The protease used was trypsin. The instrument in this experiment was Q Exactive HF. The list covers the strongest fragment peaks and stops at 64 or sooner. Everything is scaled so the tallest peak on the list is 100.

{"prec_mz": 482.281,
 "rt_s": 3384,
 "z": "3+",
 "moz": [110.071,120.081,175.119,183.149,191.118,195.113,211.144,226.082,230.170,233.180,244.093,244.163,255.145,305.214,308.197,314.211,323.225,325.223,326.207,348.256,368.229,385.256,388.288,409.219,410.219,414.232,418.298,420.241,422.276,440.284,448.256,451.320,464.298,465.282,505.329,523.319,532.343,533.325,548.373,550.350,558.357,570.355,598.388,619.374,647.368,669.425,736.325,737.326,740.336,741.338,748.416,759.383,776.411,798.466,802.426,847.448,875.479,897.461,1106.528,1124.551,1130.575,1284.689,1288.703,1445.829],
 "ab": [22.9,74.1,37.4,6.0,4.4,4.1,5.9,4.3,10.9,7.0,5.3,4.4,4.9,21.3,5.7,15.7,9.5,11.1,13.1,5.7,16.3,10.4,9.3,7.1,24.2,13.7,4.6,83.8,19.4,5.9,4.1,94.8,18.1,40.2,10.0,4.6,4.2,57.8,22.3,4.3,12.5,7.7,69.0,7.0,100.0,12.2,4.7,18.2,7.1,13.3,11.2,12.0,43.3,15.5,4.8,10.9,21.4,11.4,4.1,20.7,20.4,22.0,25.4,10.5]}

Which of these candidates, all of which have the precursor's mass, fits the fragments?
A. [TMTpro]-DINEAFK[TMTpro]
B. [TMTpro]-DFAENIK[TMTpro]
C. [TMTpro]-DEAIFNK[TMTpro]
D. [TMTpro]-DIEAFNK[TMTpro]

[TMTpro]-DINEAFK[TMTpro], candidate A. Looking at matched b and y ions, we get 9 for A, 2 for B, 2 for C and 3 for D.

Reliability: confident, 99%
Ion assignments: 647.368 = b3+, 451.320 = y1+, 420.241 = b1+, 120.081 = imm. F, 598.388 = y2+, 533.325 = b2+, 776.411 = b4+, 305.214 = tag ion, 798.466 = y4+, 669.425 = y3+, 759.383 = b4-NH3+, 748.416 = a4+, 847.448 = b5+, 505.329 = a2+, 619.374 = a3+, 244.093 = int NE, 226.082 = int NE-H2O